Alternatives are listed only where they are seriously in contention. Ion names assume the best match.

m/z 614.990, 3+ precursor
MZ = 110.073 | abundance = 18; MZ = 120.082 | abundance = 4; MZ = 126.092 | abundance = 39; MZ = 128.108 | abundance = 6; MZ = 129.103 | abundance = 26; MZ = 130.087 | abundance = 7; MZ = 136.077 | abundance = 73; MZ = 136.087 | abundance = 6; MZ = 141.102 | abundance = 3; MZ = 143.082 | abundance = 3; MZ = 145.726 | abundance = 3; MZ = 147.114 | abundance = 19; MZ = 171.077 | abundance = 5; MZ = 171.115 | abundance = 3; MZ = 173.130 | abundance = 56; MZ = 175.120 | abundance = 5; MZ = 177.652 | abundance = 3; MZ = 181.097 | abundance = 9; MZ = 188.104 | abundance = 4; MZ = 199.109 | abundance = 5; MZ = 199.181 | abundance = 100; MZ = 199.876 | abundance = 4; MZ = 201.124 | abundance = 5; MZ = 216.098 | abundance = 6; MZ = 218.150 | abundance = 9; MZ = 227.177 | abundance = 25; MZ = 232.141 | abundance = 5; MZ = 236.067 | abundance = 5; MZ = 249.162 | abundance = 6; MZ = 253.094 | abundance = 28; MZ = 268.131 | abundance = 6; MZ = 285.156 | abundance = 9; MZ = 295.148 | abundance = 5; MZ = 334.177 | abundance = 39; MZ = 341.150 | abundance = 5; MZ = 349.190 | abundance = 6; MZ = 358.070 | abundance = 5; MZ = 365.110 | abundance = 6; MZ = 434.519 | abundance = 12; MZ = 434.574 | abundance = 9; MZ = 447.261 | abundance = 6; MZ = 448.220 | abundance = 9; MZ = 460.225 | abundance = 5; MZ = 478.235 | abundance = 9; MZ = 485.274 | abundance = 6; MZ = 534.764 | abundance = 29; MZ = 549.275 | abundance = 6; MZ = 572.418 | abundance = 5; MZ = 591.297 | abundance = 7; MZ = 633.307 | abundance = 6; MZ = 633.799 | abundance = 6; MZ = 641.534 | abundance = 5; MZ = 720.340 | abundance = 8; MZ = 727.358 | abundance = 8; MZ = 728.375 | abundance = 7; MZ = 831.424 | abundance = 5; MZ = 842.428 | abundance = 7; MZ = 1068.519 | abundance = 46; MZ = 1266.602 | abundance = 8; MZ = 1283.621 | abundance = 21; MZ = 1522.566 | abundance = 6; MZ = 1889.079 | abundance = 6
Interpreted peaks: y1 +K (147.114); y2 +A (218.150); y3 +M (349.190); y4 +E (478.235); y6 +LH (728.375); y7 +N (842.428); y9 +PE (1068.519); y9^2 (534.764); y11 +NT (1283.621); y12^2 +K(ac) (727.358); b2 +II (227.177); y1-H2O (129.103); y1-NH3 (130.087); y2-NH3 (201.124); y4-H2O (460.225); y11-NH3 (1266.602); y11-H2O^2 (633.307); y11-NH3^2 (633.799); a2 (199.181); internal TP-CO (171.115); internal TP-H2O (181.097); internal NT-CO (188.104); internal TP (199.109); internal NT (216.098); internal K(ac)N (285.156); internal YK(ac) (334.177); internal PEN (341.150); internal IYK(ac) (447.261); internal YK(ac)N (448.220); Imm-H (110.073); Imm-K(ac)-NH3 (126.092); Imm-Y (136.077)
Ranking:
- IIYK(ac)NTPENLHEMAK [0.60]
- (ac)-IIYKNTPENLHEMAK [0.40]
The site of the modification is ambiguous.
Source protein: Endoribonuclease LACTB2 (LACTB2, Q53H82)
Location: 244-258
Observed mass: 1841.948 Da

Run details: Species of origin: Homo sapiens. Protease: trypsin. Fragmentation technique: HCD.